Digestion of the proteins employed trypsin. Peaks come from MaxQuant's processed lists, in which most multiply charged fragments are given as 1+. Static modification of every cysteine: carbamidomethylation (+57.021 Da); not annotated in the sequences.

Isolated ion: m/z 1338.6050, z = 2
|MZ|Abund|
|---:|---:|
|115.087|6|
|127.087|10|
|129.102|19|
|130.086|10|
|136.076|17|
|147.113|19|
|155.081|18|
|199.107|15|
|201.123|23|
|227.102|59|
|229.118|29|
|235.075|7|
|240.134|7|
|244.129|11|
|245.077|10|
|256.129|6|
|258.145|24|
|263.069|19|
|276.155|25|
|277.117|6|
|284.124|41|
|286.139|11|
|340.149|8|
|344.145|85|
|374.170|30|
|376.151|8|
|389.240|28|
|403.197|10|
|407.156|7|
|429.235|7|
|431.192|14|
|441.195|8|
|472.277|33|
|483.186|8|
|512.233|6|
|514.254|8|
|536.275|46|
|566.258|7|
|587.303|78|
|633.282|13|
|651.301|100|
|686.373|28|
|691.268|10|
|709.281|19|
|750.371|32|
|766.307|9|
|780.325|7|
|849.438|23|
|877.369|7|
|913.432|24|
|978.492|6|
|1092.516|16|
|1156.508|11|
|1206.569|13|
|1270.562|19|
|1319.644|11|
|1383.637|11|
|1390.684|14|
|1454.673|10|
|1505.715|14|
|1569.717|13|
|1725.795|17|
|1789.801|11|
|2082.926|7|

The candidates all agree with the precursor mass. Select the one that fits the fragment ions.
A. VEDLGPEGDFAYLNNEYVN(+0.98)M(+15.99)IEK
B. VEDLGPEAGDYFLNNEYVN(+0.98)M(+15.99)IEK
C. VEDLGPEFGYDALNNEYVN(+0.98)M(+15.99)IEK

C
How many b and y ions does each candidate match? 13 for A, 13 for B and 16 for C.

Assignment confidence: 0.99
Peak assignments: 147.113 = y1 | 276.155 = y2 | 389.240 = y3 | 536.275 = y4 | 651.301 = y5 | 750.371 = y6 | 913.432 = y7 | 1156.508 = y9 | 1270.562 = y10 | 1383.637 = y11 | 1454.673 = y12 | 1569.717 = y13 | 1789.801 = y15 | 229.118 = b2 | 344.145 = b3 | 514.254 = b5 | 129.102 = y1-H2O | 130.086 = y1-NH3 | 258.145 = y2-H2O | 472.277 = y4-CH4SO | 587.303 = y5-CH4SO | 686.373 = y6-CH4SO | 849.438 = y7-CH4SO | 1092.516 = y9-CH4SO | 1206.569 = y10-CH4SO | 1319.644 = y11-CH4SO | 1390.684 = y12-CH4SO | 1505.715 = y13-CH4SO | 1725.795 = y15-CH4SO | 201.123 = a2 | 127.087 = internal-GP-CO | 155.081 = internal-GP | 199.107 = internal-PE-CO | 227.102 = internal-PE | 235.075 = internal-N(+0.98)M(+15.99)-CO | 245.077 = internal-ED | 263.069 = internal-N(+0.98)M(+15.99) | 277.117 = internal-EF | 284.124 = internal-GPE | 286.139 = internal-DLG | 374.170 = internal-PEF | 376.151 = internal-N(+0.98)M(+15.99)I | 407.156 = internal-NEY | 431.192 = internal-GPEF | 483.186 = internal-FGYD | 709.281 = internal-PEFGYD | 136.076 = imm(Y)